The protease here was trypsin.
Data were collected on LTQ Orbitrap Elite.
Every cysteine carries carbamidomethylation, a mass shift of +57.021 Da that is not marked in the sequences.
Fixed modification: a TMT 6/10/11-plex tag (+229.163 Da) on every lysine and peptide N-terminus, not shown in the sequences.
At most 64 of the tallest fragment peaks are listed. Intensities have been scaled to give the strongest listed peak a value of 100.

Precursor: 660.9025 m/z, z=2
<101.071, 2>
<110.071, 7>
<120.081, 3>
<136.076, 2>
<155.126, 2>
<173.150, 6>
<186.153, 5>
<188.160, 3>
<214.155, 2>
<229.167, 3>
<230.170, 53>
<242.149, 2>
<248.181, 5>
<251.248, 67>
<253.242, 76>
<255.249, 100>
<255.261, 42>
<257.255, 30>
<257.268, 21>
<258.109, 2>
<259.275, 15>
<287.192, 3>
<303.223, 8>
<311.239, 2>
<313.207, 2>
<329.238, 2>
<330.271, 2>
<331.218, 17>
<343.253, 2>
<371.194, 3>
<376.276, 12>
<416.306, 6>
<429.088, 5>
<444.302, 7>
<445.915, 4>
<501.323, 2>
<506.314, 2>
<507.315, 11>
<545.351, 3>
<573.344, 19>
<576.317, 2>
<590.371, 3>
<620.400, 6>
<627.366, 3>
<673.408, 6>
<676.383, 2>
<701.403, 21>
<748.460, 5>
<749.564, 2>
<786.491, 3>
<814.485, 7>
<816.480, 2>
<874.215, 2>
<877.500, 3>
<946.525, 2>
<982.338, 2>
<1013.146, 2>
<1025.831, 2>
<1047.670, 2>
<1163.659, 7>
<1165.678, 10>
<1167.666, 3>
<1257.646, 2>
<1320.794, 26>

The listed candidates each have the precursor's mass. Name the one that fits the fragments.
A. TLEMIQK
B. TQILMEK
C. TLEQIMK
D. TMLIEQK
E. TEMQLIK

TLEQIMK, option C. Matches among the b and y ions: 6 for A, 3 for B, 10 for C, 2 for D and 2 for E.

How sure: near certain
Peak labels: 230.170 intact tag, 1320.794 parent, 701.403 b4, 573.344 b3, 331.218 b1, 376.276 y1, 507.315 y2, 303.223 a1, 814.485 b5, 444.302 b2, 620.400 y3, 416.306 a2, 673.408 a4, 748.460 y4, 786.491 a5, 877.500 y5, 545.351 a3, 101.071 Q immonium